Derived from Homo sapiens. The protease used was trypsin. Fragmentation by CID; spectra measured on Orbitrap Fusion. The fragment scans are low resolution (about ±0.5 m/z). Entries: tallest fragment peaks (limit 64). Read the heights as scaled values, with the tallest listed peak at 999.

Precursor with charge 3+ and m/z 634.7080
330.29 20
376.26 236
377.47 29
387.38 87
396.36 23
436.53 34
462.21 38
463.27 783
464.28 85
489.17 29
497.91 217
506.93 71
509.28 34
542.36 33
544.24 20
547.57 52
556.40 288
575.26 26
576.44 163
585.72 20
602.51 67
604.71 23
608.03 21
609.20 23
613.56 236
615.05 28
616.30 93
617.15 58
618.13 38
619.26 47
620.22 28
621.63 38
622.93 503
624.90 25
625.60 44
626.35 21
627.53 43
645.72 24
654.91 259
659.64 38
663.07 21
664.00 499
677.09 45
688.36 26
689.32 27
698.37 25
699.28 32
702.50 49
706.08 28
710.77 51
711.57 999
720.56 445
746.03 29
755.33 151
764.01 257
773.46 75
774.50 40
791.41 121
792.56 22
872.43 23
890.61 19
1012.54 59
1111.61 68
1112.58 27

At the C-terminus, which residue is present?
K (lysine).

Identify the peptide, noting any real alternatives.
[+229.1629]-INSPNSK[+42.0106]VNTLSK[+229.1629] (99%)

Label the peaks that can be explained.
711.57 → b11-H2O++
463.27 → y2
664.00 → b10++
720.56 → b11++
556.40 → b8++
654.91 → b10-H2O++
764.01 → b12++
613.56 → b9++
376.26 → y1
497.91 → b7-H2O++
576.44 → y3
755.33 → b5
791.41 → y5
464.28 → y2 13C
773.46 → y5-H2O
506.93 → b7++
1111.61 → b8
1012.54 → b7
1112.58 → b8 13C
792.56 → y5 13C
544.24 → b3
890.61 → y6